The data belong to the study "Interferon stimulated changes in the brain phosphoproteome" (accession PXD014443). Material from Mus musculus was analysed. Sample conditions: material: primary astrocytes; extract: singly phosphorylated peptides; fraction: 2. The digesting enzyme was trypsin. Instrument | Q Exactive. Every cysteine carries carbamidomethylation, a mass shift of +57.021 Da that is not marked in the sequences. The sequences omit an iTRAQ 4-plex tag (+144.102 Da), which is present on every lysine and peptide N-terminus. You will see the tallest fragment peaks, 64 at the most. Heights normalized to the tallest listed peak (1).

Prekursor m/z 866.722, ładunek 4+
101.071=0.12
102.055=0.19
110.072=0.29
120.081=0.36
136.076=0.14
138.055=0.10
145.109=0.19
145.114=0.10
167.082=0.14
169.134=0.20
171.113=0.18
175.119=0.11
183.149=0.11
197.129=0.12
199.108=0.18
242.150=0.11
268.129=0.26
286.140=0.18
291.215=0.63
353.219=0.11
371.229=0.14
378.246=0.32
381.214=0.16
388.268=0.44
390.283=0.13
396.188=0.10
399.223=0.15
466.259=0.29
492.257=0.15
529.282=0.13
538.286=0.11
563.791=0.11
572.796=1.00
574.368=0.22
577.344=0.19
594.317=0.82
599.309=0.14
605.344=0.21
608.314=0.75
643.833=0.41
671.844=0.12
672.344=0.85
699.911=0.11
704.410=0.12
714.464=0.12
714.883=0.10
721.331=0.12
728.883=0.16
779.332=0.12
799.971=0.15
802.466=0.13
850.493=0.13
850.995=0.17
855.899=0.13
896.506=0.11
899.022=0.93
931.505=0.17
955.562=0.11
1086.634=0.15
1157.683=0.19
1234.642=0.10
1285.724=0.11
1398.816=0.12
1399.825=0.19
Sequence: AKGEGAESGS(+79.97)AAGLLPTSILQASERPVQVK
Confidence: 75%
Alternative assignments: AKGEGAES(+79.97)GSAAGLLPTSILQASERPVQVK (prob. 20%)
Protein: Sodium-dependent lysophosphatidylcholine symporter 1 (Mfsd2a, Q9DA75)
Residues: 2-31
Observed mass: 3462.859 Da
Peaks accounted for for the leading candidate: 101.071 immonium Q | 102.055 immonium E | 145.109 tag ion | 169.134 internal PV-CO | 171.113 internal GL | 197.129 internal PV | 199.108 internal PT | 242.150 internal LQ | 268.129 internal PTS-H2O | 286.140 internal PTS | 291.215 y1 | 390.283 y2 | 399.223 internal LPTS | 466.259 b7++ | 529.282 b9-H2O++ | 538.286 b9++ | 572.796 b10-H3PO4++ | 608.314 b11-H3PO4++ | 643.833 b12-H3PO4++ | 672.344 b13-H3PO4++ | 699.911 y11++ | 714.464 y5 | 721.331 b13++ | 728.883 b14-H3PO4++ | 799.971 y13++ | 802.466 b6 | 850.493 y14++ | 850.995 y14++ iso1 | 899.022 y15++ | 931.505 b7 | 955.562 y16++ | 1086.634 y8 | 1157.683 y9 | 1285.724 y10 | 1398.816 y11 | 1399.825 y11 iso1